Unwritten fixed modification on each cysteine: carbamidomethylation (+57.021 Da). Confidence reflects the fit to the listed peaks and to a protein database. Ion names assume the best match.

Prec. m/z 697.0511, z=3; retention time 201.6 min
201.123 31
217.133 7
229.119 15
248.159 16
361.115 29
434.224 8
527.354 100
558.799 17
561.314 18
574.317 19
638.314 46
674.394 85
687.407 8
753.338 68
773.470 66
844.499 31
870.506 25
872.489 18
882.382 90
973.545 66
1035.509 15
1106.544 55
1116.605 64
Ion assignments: y10^2+ = 558.799, b5 = 561.314, y5 = 574.317, b6 = 674.394, y6 = 687.407, b7 = 773.470, b8 = 844.499, y8 = 872.489, b9 = 973.545, y10 = 1116.605
Potential peptides: {"RIAGYIVAEPFNALAENLK": 0.90}
Organism: Pseudomonas putida
Neutral mass: 2088.131 Da

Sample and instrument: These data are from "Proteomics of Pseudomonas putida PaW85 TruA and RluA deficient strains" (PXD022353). The biological source of the sample is Pseudomonas putida KT2440. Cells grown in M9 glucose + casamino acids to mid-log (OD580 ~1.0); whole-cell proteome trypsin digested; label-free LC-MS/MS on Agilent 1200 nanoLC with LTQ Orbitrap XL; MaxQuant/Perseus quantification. Recorded for this sample: strain: PaW85 (KT2440 isogenic); material: whole cells; genotype: truA deletion; medium: M9 glucose + casamino acids; time: mid-log phase. Digestion was done with trypsin. Instrument of acquisition: LTQ Orbitrap XL.